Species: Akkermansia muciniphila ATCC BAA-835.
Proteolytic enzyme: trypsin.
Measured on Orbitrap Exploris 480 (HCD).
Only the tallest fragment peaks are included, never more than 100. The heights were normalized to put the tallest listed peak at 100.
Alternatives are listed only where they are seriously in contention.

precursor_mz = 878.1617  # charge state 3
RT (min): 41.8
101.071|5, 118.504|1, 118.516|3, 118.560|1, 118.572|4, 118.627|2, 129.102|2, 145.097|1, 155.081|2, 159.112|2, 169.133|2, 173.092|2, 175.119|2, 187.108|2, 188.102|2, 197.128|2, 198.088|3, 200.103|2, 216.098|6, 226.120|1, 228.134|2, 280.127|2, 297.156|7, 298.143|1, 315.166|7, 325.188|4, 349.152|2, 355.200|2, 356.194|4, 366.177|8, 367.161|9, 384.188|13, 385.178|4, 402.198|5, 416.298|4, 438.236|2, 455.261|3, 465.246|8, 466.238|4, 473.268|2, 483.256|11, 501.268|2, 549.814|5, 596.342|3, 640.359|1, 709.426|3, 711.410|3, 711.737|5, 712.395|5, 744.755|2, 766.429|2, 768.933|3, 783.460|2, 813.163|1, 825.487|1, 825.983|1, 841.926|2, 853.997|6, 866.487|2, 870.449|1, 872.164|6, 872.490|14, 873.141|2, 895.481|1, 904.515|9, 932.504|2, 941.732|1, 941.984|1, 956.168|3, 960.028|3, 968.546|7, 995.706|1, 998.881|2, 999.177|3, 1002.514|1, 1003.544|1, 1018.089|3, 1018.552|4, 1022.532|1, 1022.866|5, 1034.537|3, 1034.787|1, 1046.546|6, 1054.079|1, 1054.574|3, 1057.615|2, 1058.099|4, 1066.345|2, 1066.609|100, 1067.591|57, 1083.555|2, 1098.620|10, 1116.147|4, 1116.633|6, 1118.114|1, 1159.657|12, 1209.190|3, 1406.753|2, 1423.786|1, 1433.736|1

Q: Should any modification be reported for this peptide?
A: No, none.

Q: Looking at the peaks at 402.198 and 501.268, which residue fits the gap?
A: They sit 99.070 apart, and that matches valine (V) (residue mass 99.068).

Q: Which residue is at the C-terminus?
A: Arginine (R).

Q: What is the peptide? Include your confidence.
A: QSVSVPVQTGILPIDAMIPIGRGQR 99%

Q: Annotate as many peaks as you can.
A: 175.119 -> y1 +R, 783.460 -> y7, 1098.620 -> y10 +AMI, 549.814 -> y10^2, 1423.786 -> y13 +PID, 712.395 -> y13^2, 768.933 -> y14^2 +L, 825.487 -> y15^2 +I, 853.997 -> y16^2 +G, 904.515 -> y17^2 +T, 968.546 -> y18^2 +Q, 1018.089 -> y19^2 +V, 1066.609 -> y20^2 +P, 1116.147 -> y21^2 +V, 1159.657 -> y22^2 +S, 1209.190 -> y23^2 +V, 216.098 -> b2 +QS, 315.166 -> b3 +V, 402.198 -> b4 +S, 501.268 -> b5 +V, 766.429 -> y7-17, 1406.753 -> y13-17, 960.028 -> y18-17^2, 1058.099 -> y20-17^2, 198.088 -> b2-18, 297.156 -> b3-18, 298.143 -> b3-17, 384.188 -> b4-18, 483.256 -> b5-18, 101.071 -> a1, 188.102 -> a2, 872.164 -> prec-18^3, 872.490 -> prec-17^3, 159.112 -> internal SV-28, 169.133 -> internal VP-28, 187.108 -> internal SV, 197.128 -> internal VP, 228.134 -> internal VQ, 325.188 -> internal PVQ, 596.342 -> internal PVQTGI, 825.983 -> y15^2 M+1